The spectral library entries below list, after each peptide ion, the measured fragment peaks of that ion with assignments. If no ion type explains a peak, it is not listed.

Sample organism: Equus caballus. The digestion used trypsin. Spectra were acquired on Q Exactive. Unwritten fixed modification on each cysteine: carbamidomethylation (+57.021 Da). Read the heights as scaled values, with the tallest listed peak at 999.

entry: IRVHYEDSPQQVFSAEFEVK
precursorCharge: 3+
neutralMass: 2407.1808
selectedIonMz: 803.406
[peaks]
(101.072, 359) (immonium Q);
(102.056, 163) (immonium E);
(110.072, 354) (immonium H);
(120.081, 805) (immonium F);
(129.103, 442) (y1-18);
(130.087, 259) (y1-17);
(136.076, 545) (immonium Y);
(147.113, 456) (y1);
(226.119, 649) (internal PQ);
(246.181, 355) (y2);
(253.166, 255) (b2-17);
(270.193, 186) (b2);
(277.119, 272) (internal EF);
(288.119, 208) (internal SAE);
(354.177, 333) (internal PQQ);
(357.215, 145) (y3-18);
(375.224, 147) (y3);
(399.717, 170) (b6^2);
(435.188, 199) (internal FSAE);
(457.231, 355) (b7^2);
(491.743, 376) (b8-18^2);
(500.746, 341) (b8^2);
(506.321, 610) (b4);
(522.294, 305) (y4);
(613.303, 450) (b10^2);
(651.334, 156) (y5);
(668.825, 223) (b11-17^2);
(669.384, 317) (b5);
(677.334, 450) (b11^2);
(722.372, 199) (y6);
(809.404, 293) (y7);
(913.455, 999) (b7);
(956.474, 699) (y8);
(982.476, 413) (b8-18);
(1000.487, 548) (b8);
(1055.541, 369) (y9);
(1166.574, 154) (y10-17);
(1183.600, 223) (y10);
(1225.602, 310) (b10)
//
Confidence: 99%

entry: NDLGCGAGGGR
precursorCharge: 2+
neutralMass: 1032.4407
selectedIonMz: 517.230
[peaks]
(175.119, 162) (y1);
(202.083, 302) (a2);
(213.051, 86) (b2-17);
(230.078, 631) (b2);
(343.162, 161) (b3);
(346.184, 155) (y4);
(474.243, 346) (y6);
(634.274, 190) (y7);
(691.294, 999) (y8);
(804.379, 180) (y9)
//
Confidence: 99%